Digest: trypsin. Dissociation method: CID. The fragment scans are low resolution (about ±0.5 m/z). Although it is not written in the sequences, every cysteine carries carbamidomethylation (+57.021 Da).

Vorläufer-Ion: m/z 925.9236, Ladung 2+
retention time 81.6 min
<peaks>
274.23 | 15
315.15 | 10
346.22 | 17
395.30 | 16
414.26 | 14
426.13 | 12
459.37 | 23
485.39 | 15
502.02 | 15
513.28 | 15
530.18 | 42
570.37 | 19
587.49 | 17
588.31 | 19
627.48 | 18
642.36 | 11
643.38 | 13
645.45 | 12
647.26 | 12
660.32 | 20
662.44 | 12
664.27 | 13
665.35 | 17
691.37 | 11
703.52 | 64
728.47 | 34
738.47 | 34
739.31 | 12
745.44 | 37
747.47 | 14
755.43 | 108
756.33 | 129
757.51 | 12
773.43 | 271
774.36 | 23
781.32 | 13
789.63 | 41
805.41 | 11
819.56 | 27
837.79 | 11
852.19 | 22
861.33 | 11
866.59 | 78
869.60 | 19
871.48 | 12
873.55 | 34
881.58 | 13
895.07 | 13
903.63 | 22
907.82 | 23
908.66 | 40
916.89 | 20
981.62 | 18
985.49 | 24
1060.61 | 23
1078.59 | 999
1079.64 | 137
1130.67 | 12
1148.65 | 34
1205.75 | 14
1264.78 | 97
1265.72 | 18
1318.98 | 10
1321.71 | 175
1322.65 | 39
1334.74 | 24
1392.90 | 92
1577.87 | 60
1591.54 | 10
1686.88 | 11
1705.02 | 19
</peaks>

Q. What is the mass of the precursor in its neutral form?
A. 1849.833 Da, the result of (m/z minus 1.00728) times 2.

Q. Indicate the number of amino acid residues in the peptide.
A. It contains 16 residues.

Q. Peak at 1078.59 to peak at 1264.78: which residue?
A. For a gap of 186.19, the match is tryptophan (W), with residue mass 186.08.

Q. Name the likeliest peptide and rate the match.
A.
  LCGQAGWPDYGEQELK	0.99

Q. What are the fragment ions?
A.
mz,ion
1078.59,y9
773.43,b7
1321.71,y11
1079.64,y9 M+1
756.33,b7-NH3
755.43,b7-H2O
1264.78,y10
1392.90,y12
866.59,y7
703.52,y6
1577.87,y14
789.63,y14 2+
1322.65,y11 M+1
745.44,a7
1148.65,b10
1334.74,b12
985.49,b9
1060.61,y9-H2O
774.36,b7 M+1
459.37,b4
1265.72,y10 M+1
757.51,b7-NH3 M+1

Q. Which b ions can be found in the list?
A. b4, b7, b9, b10 and b12.

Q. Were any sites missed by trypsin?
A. It has none.

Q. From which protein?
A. Uncharacterized N-acetyltransferase YitH (yitH, O06743), residues 21 to 36.